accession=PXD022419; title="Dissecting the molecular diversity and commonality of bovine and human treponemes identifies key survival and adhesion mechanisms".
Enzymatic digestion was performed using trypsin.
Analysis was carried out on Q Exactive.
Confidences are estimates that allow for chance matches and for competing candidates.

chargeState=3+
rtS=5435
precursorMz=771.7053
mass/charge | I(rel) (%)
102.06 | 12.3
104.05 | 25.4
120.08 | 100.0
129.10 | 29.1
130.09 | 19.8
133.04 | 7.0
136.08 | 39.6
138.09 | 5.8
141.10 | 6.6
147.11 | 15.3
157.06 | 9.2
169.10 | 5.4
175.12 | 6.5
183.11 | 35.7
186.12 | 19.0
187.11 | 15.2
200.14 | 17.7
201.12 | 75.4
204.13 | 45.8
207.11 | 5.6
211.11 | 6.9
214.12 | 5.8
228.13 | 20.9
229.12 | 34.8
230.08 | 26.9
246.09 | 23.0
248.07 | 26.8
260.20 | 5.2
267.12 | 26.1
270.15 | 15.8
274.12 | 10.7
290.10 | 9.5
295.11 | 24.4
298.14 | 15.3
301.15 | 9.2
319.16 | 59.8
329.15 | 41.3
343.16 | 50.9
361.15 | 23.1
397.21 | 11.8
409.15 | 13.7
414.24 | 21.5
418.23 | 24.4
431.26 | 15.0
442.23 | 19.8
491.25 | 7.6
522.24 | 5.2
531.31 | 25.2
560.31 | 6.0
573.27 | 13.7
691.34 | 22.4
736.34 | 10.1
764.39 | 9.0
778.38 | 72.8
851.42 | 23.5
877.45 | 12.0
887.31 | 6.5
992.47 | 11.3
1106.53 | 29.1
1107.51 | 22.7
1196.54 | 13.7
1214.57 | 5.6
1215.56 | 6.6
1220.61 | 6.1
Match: LDNVMYMNIINDVSCLVDNK
Match confidence: confident, 99%
Modified residues: none | Formula: C98H161N25O33S3 | Calculated mass: 2312.0851 Da | Matched intensity: 40% | Cleavages seen: 10 of 19 | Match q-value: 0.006
Fragment assignments:
  201.12 a2
  778.38 y7
  343.16 b3
  329.15 int. DNV
  136.08 imm. Y
  229.12 b2
  129.10 y1-H2O
  104.05 imm. M
  691.34 y6
  414.24 a4
  130.09 y1-NH3
  442.23 b4
  147.11 y1
  409.15 int. YMN
  573.27 b5
  877.45 y8
  992.47 y9
  736.34 b6
  211.11 b2-H2O
  522.24 int. YMNI